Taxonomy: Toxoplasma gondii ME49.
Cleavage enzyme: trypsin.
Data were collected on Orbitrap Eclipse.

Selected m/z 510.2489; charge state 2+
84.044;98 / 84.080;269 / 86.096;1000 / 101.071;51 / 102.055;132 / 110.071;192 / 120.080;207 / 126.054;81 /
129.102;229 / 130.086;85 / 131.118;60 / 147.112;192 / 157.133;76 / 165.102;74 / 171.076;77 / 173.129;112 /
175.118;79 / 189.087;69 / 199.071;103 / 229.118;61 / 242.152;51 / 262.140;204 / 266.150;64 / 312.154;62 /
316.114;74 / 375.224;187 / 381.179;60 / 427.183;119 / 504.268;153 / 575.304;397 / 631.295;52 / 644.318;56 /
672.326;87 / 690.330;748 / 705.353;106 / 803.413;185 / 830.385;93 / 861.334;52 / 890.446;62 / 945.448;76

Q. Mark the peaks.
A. immonium E-H2O (84.04), immonium K-NH3 (84.08), immonium L/I (86.10), a1 (102.06), y1-H2O (129.10), y1-NH3 (130.09), y1 (147.11), a2 (189.09), b2-H2O (199.07), int. LD (229.12), y2 (262.14), b3-H2O (312.15), int. DAE (316.11), y3 (375.22), b4-H2O (427.18), y4 (504.27), y5 (575.30), y6-H2O (672.33), y6 (690.33), y7 (803.41), y8 (890.45)

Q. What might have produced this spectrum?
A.
1. ESLDAELDK (prob. 99%)

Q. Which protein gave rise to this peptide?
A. Chromatin target of PRMT1 protein C-terminal domain-containing protein (TGME49_297430, A0A125YLE7), residues 160 to 168.